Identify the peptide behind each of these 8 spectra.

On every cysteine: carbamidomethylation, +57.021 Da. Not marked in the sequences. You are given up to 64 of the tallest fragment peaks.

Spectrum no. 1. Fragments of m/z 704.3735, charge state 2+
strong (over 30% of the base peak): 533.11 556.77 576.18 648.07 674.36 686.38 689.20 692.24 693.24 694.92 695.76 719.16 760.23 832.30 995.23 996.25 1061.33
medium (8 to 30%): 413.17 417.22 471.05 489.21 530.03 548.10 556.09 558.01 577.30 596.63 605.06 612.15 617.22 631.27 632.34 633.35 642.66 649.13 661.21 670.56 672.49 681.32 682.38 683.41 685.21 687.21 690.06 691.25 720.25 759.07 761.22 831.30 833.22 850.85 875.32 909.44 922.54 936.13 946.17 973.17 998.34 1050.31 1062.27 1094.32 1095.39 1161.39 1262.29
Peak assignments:
533.11  y_5
648.07  y_6
719.16  y_7
832.30  y_8
995.23  y_9
1094.32  y_10
612.15  y_11^2
413.17  b_4
576.18  b_5
689.20  b_6
760.23  b_7
875.32  b_8
548.10  a_5
661.21  a_6
694.92  precursor-H2O^2
577.30  b_5 iso1
649.13  y_6 iso1
690.06  b_6 iso1
720.25  y_7 iso1
761.22  b_7 iso1
833.22  y_8 iso1
996.25  y_9 iso1
Call: ALEVYLADGDLTK, probability 99%
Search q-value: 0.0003

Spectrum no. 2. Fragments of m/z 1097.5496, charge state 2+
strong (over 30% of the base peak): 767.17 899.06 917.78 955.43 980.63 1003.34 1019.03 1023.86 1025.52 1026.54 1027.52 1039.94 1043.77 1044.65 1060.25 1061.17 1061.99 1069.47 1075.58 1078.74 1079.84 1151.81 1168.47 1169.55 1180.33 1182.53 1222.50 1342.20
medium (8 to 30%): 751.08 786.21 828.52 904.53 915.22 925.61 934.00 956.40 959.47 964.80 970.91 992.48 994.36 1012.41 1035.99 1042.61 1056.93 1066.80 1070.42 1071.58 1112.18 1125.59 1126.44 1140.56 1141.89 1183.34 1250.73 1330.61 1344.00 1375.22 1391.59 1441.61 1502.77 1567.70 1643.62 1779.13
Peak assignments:
955.43  y_9
1026.54  y_10
1125.59  y_11
1182.53  y_12
925.61  y_17^2
786.21  b_6
1012.41  b_8
1069.47  b_9
1168.47  b_10
994.36  b_8-H2O
1222.50  b_11-NH3
956.40  y_9 iso1
1027.52  y_10 iso1
1070.42  b_9 iso1
1169.55  b_10 iso1
1183.34  y_12 iso1
Call: NTEYYDIIGVAPDASPVEIK, probability 90%
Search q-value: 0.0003

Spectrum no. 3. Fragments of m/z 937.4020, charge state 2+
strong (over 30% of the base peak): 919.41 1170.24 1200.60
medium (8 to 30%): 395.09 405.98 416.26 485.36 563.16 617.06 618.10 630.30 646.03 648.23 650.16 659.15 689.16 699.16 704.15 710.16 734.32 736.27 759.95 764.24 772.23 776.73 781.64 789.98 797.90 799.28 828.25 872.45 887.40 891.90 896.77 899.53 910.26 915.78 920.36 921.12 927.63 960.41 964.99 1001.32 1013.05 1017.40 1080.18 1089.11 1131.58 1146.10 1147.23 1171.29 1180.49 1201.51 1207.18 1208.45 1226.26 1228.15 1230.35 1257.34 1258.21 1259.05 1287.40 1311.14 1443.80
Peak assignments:
416.26  y_4
563.16  y_5
710.16  y_6
910.26  y_8
1170.24  y_10
1257.34  y_11
617.06  b_5
704.15  b_6
1171.29  y_10 iso1
1258.21  y_11 iso1
Call: (pyro)-QFDNESPYSIM(ox)FGPDK, probability 90%
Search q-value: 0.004

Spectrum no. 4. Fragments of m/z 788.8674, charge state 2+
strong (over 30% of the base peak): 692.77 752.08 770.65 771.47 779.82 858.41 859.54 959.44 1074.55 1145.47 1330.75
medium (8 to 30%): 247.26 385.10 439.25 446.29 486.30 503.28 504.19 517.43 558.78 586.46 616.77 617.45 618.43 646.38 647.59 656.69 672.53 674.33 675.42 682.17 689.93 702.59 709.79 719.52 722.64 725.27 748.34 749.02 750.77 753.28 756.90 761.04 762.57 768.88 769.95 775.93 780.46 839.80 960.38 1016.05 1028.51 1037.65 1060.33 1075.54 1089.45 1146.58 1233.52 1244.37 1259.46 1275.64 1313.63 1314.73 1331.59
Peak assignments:
446.29  y_4
517.43  y_5
858.41  y_8
959.44  y_9
1074.55  y_10
1145.47  y_11
1259.46  y_12
1330.75  y_13
247.26  b_2
503.28  b_5
1060.33  b_10
486.30  b_5-NH3
1313.63  y_13-NH3 or b_13-H2O
779.82  precursor-H2O^2
504.19  b_5 iso1
859.54  y_8 iso1
960.38  y_9 iso1
1075.54  y_10 iso1
1146.58  y_11 iso1
Call: VM(ox)ANADTPEDAISAR, probability 99%
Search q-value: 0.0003

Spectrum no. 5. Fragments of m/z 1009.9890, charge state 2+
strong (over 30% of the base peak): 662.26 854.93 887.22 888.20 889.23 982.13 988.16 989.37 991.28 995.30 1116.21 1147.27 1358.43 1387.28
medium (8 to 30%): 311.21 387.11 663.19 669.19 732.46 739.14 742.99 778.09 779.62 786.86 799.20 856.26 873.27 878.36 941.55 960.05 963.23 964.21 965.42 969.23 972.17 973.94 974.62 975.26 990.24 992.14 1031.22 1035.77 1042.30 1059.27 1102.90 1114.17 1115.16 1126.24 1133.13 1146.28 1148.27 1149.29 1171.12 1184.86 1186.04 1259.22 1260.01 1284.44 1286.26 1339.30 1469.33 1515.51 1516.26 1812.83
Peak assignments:
662.26  y_6
887.22  y_8
988.16  y_9
1059.27  y_10
1146.28  y_11
1259.22  y_12
1387.28  y_13
1515.51  y_14
873.27  b_8
960.05  b_9
1031.22  b_10
1042.30  y_10-NH3
742.99  b_7-NH3
856.26  b_8-NH3
1114.17  b_11-H2O
1339.30  b_13-H2O
663.19  y_6 iso1
1115.16  b_11-H2O iso1
Call: EGM(ox)VAQQLSATPQPSTTEK, probability 90%
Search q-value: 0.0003

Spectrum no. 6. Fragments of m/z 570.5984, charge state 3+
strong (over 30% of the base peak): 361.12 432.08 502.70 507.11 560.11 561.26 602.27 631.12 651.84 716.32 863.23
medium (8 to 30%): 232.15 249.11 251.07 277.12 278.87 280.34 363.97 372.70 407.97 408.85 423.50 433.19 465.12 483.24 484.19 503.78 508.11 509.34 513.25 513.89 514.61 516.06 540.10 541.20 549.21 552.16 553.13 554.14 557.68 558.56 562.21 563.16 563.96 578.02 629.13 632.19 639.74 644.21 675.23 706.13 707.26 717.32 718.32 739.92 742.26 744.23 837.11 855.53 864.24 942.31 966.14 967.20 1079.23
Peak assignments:
361.12  y_3
432.08  y_4
560.11  y_5
631.12  y_6
744.23  y_7
372.70  y_7^2
502.70  y_9^2
602.27  y_11^2
651.84  y_12^2
716.32  y_13^2
278.87  b_2
407.97  b_3
507.11  b_4
578.02  b_5
706.13  b_6
837.11  b_7
966.14  b_8
1079.23  b_9
540.10  b_9^2
639.74  b_11^2
675.23  b_12^2
739.92  b_13^2
433.19  y_4 iso1
508.11  b_4 iso1
632.19  y_6 iso1
967.20  b_8 iso1
Call: DYEVAQMELAQAEGR, probability 99%
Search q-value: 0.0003

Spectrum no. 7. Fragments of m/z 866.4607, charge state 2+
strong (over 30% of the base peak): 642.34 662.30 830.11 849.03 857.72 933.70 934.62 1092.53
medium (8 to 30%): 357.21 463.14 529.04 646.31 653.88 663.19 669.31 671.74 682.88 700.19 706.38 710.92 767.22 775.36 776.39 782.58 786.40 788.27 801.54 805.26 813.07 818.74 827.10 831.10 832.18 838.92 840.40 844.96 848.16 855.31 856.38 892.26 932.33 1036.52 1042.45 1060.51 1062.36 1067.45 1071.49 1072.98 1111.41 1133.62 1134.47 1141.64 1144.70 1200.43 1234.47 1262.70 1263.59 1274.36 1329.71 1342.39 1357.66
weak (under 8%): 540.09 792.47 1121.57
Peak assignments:
463.14  y_5
662.30  y_7
775.36  y_8
933.70  y_10
1133.62  y_12
1262.70  y_13
357.21  b_3
856.38  b_8
1141.64  b_11
669.31  b_6-NH3
857.72  precursor-H2O^2
663.19  y_7 iso1
1263.59  y_13 iso1
Call: QDLIESLGTIAQSGTAK, probability 99%
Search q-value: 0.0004

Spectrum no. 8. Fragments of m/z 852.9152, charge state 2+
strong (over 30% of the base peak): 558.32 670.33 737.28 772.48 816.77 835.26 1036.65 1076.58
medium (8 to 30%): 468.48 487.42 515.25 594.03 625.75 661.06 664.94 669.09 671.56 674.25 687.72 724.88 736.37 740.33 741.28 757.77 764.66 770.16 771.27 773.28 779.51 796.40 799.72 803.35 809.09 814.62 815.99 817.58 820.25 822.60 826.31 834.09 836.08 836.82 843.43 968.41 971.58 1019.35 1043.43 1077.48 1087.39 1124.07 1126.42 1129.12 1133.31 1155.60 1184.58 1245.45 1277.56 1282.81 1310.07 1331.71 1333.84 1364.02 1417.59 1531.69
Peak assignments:
487.42  y_4
558.32  y_5
1019.35  y_10
1076.58  y_11
796.40  b_9-H2O
1077.48  y_11 iso1
Call: EAVEAEGGAM(ox)SVAALQR, probability 90%
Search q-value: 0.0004

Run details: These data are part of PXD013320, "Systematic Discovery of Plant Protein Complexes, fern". Biological source: Ceratopteris richardii. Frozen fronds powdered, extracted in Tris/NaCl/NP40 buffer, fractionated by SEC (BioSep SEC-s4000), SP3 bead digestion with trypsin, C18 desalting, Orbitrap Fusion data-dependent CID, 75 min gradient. Digest: trypsin. Mass spectrometer: Orbitrap Fusion. Fragments were measured at unit resolution, so match them within 0.5 m/z.